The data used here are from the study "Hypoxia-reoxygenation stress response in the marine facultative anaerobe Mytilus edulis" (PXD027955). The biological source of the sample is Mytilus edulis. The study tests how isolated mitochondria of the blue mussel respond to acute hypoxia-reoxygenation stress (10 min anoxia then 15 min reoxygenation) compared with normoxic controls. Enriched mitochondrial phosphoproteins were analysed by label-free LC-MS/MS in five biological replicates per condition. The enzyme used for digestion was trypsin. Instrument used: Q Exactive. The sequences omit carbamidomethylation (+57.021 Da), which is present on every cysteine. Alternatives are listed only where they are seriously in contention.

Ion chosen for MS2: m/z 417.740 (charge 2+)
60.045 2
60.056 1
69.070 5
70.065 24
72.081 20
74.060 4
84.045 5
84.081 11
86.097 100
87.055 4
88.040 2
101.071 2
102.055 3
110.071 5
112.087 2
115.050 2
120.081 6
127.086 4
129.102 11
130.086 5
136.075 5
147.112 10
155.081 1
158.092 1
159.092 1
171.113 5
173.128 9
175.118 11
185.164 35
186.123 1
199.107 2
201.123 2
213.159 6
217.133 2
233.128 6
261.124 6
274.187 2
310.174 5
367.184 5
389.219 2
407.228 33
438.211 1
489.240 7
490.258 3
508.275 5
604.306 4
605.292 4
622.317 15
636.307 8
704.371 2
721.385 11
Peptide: IVNTPYK
Certainty: 99%
Monoisotopic mass: 833.4647 Da | Intensity explained: 78% | Source protein: Transmembrane 9 superfamily member (MEDL_4749, A0A8S3Q065) | Position in protein: 92-98 | Species: Mytilus edulis | Observed mass: 833.465 Da | Residues the ladder does not order: none
Peak identities:
| m/z | ion |
|---|---|
| 70.065 | imm P |
| 72.081 | imm V |
| 74.060 | imm T |
| 84.081 | imm K-NH3 |
| 86.097 | imm L/I |
| 87.055 | imm N |
| 129.102 | y1-H2O |
| 130.086 | y1-NH3 |
| 136.075 | imm Y |
| 147.112 | y1 |
| 171.113 | int. TP-CO |
| 185.164 | a2 |
| 199.107 | int. TP |
| 213.159 | b2 |
| 233.128 | int. PY-CO |
| 261.124 | int. PY |
| 310.174 | y2 |
| 389.219 | y3-H2O |
| 407.228 | y3 |
| 508.275 | y4 |
| 604.306 | y5-H2O |
| 605.292 | y5-NH3 |
| 622.317 | y5 |
| 721.385 | y6 |